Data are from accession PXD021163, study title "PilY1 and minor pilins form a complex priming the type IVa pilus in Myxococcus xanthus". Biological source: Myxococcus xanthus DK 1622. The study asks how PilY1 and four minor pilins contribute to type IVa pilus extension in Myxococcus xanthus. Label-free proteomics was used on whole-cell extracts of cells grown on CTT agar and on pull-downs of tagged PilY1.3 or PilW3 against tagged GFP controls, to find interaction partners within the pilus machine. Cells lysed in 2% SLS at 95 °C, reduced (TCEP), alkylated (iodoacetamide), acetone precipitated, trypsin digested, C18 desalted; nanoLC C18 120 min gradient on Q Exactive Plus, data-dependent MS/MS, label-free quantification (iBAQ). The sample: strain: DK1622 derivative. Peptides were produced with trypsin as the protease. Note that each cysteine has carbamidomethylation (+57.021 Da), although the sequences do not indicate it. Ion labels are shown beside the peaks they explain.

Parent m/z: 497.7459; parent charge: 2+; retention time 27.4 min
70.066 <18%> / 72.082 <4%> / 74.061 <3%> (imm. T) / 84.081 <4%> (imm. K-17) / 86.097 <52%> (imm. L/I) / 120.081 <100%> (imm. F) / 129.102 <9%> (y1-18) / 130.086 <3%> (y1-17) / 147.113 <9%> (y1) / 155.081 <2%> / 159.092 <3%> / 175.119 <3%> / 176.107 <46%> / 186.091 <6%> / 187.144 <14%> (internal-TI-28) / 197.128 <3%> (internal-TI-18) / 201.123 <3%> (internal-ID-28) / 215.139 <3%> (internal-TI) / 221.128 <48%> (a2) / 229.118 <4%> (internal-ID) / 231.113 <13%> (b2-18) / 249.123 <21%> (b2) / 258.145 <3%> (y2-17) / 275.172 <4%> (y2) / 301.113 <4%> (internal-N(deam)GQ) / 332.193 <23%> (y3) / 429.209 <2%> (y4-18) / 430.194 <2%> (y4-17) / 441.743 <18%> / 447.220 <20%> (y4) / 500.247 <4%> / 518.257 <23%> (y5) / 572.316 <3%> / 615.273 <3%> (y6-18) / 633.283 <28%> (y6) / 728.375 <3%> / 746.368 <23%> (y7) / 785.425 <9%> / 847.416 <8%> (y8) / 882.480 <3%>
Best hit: FTIDAN(deam)GQK (0.99)
Backbone bonds with an ion: 8 of 8
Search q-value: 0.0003
Protein match: Alkaline phosphatase (MXAN_1389, Q1DCH7)
Observed mass: 993.477 Da